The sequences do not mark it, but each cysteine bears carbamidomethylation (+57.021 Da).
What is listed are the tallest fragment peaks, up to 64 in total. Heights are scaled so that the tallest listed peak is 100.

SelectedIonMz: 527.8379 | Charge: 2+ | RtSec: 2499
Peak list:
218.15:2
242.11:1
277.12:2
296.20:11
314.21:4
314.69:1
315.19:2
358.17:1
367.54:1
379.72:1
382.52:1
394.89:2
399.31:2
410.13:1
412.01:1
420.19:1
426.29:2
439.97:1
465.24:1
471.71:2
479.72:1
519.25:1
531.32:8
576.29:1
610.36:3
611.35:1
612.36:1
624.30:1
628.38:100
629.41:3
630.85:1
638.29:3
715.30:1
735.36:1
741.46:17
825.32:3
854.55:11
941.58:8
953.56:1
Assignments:
y5 531.32
y6 628.38
y6^2 314.69
y7 741.46
y8 854.55
y9 941.58
b3 314.21
y6-H2O 610.36
y6-NH3 611.35
b3-H2O 296.20
int(PSG) 242.11
Possible sequences: {"LSLLPSGLVR": "secure"}
Modifications: none; Chemical formula: C48H87N13O13; Calculated monoisotopic mass: 1053.6546 Da; Species: Brucella abortus

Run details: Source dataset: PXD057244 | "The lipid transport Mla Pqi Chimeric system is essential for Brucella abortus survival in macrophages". The sample was obtained from Brucella abortus. The sample: material: cell lysate; extract: Strep-tag affinity pull-down of MpcA (MagStrep XT beads). Digested with trypsin. Data were collected on timsTOF Pro.